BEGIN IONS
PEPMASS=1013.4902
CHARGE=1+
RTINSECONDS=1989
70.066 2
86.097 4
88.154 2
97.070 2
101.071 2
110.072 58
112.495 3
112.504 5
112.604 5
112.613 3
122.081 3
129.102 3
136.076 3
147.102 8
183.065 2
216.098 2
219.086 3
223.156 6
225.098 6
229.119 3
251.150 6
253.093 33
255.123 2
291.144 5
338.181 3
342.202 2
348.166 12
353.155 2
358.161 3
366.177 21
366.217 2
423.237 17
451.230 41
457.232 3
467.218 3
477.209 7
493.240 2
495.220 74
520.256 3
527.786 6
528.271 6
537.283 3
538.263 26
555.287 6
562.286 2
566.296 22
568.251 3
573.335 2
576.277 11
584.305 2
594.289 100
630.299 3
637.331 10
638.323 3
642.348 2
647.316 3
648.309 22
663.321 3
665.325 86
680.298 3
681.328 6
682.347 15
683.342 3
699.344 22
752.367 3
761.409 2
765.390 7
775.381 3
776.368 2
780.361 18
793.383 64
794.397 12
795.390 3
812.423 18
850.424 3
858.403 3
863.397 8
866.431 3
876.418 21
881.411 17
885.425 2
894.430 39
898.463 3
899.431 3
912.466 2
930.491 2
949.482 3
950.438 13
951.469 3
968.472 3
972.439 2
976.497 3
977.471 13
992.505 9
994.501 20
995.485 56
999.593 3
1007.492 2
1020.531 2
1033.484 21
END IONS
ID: HDLEVAQTT
Estimated probability: 0.99
Other candidates: none close
PTMs: none | Molecular formula: C42H68N12O17 | Theoretical neutral mass: 1012.4825 Da | Precursor mass error: +0.4 ppm | Protein: GTP-binding nuclear protein Ran (RAN, P62826) | Location: 199-207 | Species: Homo sapiens | Neutral mass: 1012.483 Da | Stretches of unproven order: H1-D2
Matched peaks:
761.41  y7
253.09  b2 +HD
366.18  b3 +L
495.22  b4 +E
594.29  b5 +V
665.33  b6 +A
793.38  b7 +Q
894.43  b8 +T
477.21  b4-18
576.28  b5-18
647.32  b6-18
225.10  a2
338.18  a3
566.30  a5
637.33  a6
765.39  a7
866.43  a8
995.49  parent-18
229.12  DL internal
342.20  LEV internal
358.16  DLE internal
457.23  DLEV internal
86.10  immonium L/I
101.07  immonium Q
110.07  immonium H

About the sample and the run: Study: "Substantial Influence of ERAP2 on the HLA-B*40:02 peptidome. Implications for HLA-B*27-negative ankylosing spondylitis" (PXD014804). The origin of the sample is Homo sapiens. No enzymatic digestion preceded the measurement of these peptides. Acquired on Q Exactive with HCD.